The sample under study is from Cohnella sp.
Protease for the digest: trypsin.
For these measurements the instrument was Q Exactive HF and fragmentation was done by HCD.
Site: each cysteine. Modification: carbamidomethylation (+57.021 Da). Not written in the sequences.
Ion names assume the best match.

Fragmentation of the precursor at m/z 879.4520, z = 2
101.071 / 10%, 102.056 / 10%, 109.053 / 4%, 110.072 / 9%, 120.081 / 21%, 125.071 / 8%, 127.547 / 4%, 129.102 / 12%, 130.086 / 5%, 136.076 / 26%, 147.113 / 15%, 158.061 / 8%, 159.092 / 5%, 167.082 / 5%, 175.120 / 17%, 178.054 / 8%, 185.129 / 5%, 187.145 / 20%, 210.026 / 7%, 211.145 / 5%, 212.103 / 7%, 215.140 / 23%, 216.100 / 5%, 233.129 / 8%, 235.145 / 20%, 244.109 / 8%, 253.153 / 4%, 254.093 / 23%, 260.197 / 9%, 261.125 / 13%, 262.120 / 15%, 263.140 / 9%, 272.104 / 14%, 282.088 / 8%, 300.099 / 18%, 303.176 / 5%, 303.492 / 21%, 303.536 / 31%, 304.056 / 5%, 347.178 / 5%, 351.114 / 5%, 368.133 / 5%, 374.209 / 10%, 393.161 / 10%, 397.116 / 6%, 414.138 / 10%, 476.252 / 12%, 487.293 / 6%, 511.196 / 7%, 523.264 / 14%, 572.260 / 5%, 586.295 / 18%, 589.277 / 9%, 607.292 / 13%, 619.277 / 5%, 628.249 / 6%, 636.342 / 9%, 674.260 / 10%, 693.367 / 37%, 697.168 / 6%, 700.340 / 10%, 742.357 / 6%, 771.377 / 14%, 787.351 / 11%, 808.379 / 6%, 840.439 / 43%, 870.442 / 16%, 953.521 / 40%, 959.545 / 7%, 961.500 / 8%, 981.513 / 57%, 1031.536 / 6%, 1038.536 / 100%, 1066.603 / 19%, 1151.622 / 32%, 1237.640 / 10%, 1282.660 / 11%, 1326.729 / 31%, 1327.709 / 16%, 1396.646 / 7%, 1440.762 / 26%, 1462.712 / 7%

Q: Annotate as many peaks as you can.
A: 175.12 y(1) | 586.30 y(6) | 700.34 y(7) | 771.38 y(8) | 981.51 y(10) | 1038.54 y(11) | 1151.62 y(12) | 1282.66 y(13) | 215.14 b(2) | 476.25 b(4) | 607.29 b(5) | 589.28 b(5)-H2O | 187.15 a(2) | 393.16 int. FNM | 120.08 immonium F

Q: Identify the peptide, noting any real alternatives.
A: TIFNMLGPLANPAGADR (prob. 0.90)

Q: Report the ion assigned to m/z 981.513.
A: The signal at m/z 981.513 is annotated y(10): the last 10 residues (PLANPAGADR), charge 1+.